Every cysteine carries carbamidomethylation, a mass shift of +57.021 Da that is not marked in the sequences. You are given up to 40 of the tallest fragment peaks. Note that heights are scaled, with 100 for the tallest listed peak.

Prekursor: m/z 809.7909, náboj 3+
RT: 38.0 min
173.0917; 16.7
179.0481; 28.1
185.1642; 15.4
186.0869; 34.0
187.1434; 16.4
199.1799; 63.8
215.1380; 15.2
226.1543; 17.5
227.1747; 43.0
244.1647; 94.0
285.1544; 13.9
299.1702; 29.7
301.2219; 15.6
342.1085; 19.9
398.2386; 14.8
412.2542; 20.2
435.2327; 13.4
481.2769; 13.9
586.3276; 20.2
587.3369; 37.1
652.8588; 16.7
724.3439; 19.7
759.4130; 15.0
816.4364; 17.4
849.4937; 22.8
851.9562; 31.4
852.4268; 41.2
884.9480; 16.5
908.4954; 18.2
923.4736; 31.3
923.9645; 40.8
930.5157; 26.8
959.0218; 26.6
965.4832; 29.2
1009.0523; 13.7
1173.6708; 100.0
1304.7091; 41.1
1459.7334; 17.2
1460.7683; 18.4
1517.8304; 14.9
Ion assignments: 186.0869: int GQ, 187.1434: int TI-CO, 199.1799: a2+, 215.1380: int TI, 226.1543: y2-H2O+, 227.1747: b2+, 244.1647: y2+, 285.1544: int GQV, 299.1702: int LGQ, 398.2386: int LGQV, 412.2542: b4+, 587.3369: y10++, 652.8588: y11++, 759.4130: y14++, 816.4364: y15++, 849.4937: y7+, 851.9562: y16++, 908.4954: y17++, 959.0218: y18++, 1173.6708: y10+, 1304.7091: y11+, 1517.8304: y14+
What it could be:
1. LLGQVTIANGGVMPNIHQNLLPK - 50%
2. ILGQVTIANGGVMPNIHQNLLPK - 50%
The sequence fits with Ile and with Leu.
Measured neutral mass: 2426.351 Da

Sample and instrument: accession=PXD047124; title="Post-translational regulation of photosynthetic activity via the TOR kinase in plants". The sample is from Nicotiana benthamiana. The digestion used trypsin. The mass spectrometer used was Q Exactive, with HCD as the fragmentation method.